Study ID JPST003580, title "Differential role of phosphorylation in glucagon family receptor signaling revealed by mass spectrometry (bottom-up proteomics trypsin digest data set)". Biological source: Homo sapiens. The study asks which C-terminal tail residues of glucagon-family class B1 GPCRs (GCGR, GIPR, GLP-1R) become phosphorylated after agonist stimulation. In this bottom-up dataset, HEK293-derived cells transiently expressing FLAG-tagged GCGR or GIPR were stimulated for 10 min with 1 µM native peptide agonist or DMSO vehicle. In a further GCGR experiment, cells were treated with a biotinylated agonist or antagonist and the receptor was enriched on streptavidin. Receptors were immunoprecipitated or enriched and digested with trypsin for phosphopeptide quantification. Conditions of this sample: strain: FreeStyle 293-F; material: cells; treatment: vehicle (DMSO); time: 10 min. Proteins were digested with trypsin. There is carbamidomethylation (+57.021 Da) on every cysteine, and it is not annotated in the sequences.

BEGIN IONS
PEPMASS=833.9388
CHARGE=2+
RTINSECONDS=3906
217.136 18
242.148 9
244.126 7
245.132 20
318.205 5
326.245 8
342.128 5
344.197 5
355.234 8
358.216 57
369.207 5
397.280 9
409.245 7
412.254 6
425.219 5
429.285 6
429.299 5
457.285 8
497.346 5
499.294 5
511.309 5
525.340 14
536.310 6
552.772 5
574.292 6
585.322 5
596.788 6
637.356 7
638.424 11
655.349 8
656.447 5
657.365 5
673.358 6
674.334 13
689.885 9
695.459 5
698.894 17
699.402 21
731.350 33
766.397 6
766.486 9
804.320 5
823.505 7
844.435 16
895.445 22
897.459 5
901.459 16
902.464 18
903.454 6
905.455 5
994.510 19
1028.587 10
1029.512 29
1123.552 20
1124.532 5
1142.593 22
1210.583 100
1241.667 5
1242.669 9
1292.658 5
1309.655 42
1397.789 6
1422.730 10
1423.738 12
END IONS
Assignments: 536.310 y4; 637.356 y5; 766.397 y6; 895.445 y7; 994.510 y8; 1123.552 y9; 1210.583 y10; 1309.655 y11; 1422.730 y12; 245.132 b2; 358.216 b3; 457.285 b4; 673.358 b6; 596.788 y10-H2O^2+; 655.349 b6-H2O; 217.136 a2; 326.245 LLV internal; 1423.738 y12 iso1
Proposed peptide: MLLVSEVEETEIFK (0.99)
Modified residues: none; Formula: C75H123N15O25S; Calculated monoisotopic mass: 1665.8535 Da; Precursor mass error: +5.7 ppm; Intensity explained: 47%; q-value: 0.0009; Organism: Homo sapiens; Termini: one end was not made by the enzyme